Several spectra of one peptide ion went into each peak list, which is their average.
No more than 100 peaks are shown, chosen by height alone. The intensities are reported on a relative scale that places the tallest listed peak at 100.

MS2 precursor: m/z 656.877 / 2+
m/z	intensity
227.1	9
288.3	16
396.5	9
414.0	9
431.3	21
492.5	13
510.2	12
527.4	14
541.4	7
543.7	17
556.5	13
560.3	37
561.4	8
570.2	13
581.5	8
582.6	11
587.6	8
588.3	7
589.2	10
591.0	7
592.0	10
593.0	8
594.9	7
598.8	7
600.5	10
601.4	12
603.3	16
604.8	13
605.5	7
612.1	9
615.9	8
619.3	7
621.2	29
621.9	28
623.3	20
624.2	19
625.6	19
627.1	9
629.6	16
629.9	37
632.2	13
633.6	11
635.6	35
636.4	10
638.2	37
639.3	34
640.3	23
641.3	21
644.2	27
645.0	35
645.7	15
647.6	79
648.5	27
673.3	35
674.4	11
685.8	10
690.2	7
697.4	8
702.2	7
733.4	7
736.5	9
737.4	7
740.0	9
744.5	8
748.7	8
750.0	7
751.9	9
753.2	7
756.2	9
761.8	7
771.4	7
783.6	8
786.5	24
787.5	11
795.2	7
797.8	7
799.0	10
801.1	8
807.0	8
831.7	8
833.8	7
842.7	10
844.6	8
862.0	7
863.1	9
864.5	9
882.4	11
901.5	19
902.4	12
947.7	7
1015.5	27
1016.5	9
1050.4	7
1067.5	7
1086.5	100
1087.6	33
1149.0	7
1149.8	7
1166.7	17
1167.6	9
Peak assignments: y4 = 431.3, y5 = 560.3, y6 = 673.3, y7 = 786.5, y8 = 901.5, y9 = 1015.5, y10 = 1086.5, y11 2+ = 600.5, b2 = 227.1, b5 = 527.4, b8 = 882.4, b10 = 1067.5, b11 = 1166.7, b5-NH3 = 510.2, b6-NH3 = 623.3, b8-H2O = 864.5, precursor-H2O 2+ = 647.6, y5 iso1 = 561.4, y6 iso1 = 674.4, y7 iso1 = 787.5, y8 iso1 = 902.4, y9 iso1 = 1016.5, y10 iso1 = 1087.6, b11 iso1 = 1167.6
Plausible peptides:
1. ILANDLLENAVK - 99%
Modified residues: none; Monoisotopic mass: 1311.7398 Da; Intensity explained: 36%; Protein's organism: Schizosaccharomyces pombe

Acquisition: In terms of species, the sample is from Schizosaccharomyces pombe. Ions fragmented via CID. Expect fragment mass errors of up to 0.5 m/z.